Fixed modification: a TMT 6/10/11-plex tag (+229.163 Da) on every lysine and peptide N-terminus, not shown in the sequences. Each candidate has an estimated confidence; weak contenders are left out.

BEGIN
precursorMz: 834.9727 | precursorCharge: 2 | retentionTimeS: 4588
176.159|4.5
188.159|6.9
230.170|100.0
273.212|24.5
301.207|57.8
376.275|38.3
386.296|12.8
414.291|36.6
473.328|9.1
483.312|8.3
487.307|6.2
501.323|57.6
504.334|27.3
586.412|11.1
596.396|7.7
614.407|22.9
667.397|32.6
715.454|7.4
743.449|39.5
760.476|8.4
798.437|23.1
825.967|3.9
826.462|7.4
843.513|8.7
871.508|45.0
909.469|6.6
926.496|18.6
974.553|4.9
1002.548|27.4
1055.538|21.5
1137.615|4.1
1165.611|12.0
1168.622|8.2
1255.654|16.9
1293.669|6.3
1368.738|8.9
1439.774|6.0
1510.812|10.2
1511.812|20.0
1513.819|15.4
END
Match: ALSIEQMYQK
Confidence: very strong, 99%
PTMs: only the fixed ones; Molecular formula: C69[13C]8H127N15[15N]2O21S; Mass error: -0.8 ppm; Intensity explained: 91%; Bond coverage: 9 of 9; Protein match: DNA topoisomerase 2 (Top2, P15348); Residues: 7-16; Organism: Drosophila melanogaster; Measured neutral mass: 1667.931 Da; Stretches of unproven order: none
Fragment matches:
230.17: cleaved tag
273.21: a1
301.21: b1
376.28: y1
386.30: a2
414.29: b2
473.33: a3
483.31: b3-H2O
487.31: y2-NH3
501.32: b3
504.33: y2
586.41: a4
596.40: b4-H2O
614.41: b4
667.40: y3
715.45: a5
743.45: b5
798.44: y4
825.97: prec-H2O++
826.46: prec-NH3++
843.51: a6
871.51: b6
909.47: y5-NH3
926.50: y5
974.55: a7
1002.55: b7
1055.54: y6
1137.62: a8
1165.61: b8
1168.62: y7
1255.65: y8
1293.67: b9
1368.74: y9

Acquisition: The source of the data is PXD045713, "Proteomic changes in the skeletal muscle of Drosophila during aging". The sample was taken from Drosophila melanogaster. Sample details: run type: fraction series; strain: w1118; material: thorax (skeletal muscle), male; mixed conditions: age 1 week and 8 weeks; fraction: 1. Enzyme used for proteolysis: trypsin. Recorded with HCD fragmentation (instrument: Orbitrap Fusion).